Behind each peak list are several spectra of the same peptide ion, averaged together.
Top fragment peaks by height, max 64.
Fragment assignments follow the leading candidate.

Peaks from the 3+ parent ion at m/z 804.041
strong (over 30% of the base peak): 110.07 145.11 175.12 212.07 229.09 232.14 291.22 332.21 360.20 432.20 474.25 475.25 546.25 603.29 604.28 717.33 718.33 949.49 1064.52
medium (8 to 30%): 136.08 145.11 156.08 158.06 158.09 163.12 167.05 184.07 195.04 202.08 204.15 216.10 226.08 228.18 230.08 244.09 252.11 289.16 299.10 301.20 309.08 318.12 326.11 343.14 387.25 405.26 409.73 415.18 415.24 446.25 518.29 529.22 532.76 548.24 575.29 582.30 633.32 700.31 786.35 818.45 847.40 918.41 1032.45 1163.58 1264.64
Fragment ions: 432.20 -> y3, 175.12 -> y1, 475.25 -> y6 2+, 474.25 -> b4, 949.49 -> y6, 360.20 -> b3, 603.29 -> b5, 1064.52 -> y7, 145.11 -> tag ion, 546.25 -> y4, 229.09 -> int(NN), 332.21 -> a3, 717.33 -> b6, 232.14 -> b1, 604.28 -> b5 iso1, 1163.58 -> y8, 184.07 -> int(NS-H2O), 529.22 -> y4-NH3, 633.32 -> int(DMK[iTRAQ4plex]N), 818.45 -> y5, 216.10 -> int(NT), 415.18 -> y3-NH3, 918.41 -> b8, 202.08 -> int(NS), 289.16 -> b2, 518.29 -> int(MK[iTRAQ4plex]N), 575.29 -> a5, 1264.64 -> y9, 204.15 -> a1, 244.09 -> int(NE), 1032.45 -> b9, 532.76 -> y7 2+, 786.35 -> b7-H2O, 158.09 -> y1-NH3, 226.08 -> int(NE-H2O), 409.73 -> y5 2+, 343.14 -> int(NNN), 847.40 -> y13 2+, 700.31 -> b6-NH3, 446.25 -> a4, 582.30 -> y8 2+, 387.25 -> int(K[iTRAQ4plex]N), 318.12 -> y2-NH3
Candidate: [iTRAQ4plex]-SGANENSNNNTVDMK[iTRAQ4plex]NPC[Carbamidomethyl]R (99%)
Chemical formula: C88[13C]6H156N32[15N]2O36S2 | Residues the ladder does not order: S7-N8, P17-C18

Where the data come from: Sample source (organism): Plasmodium falciparum. Precursors were fragmented using HCD.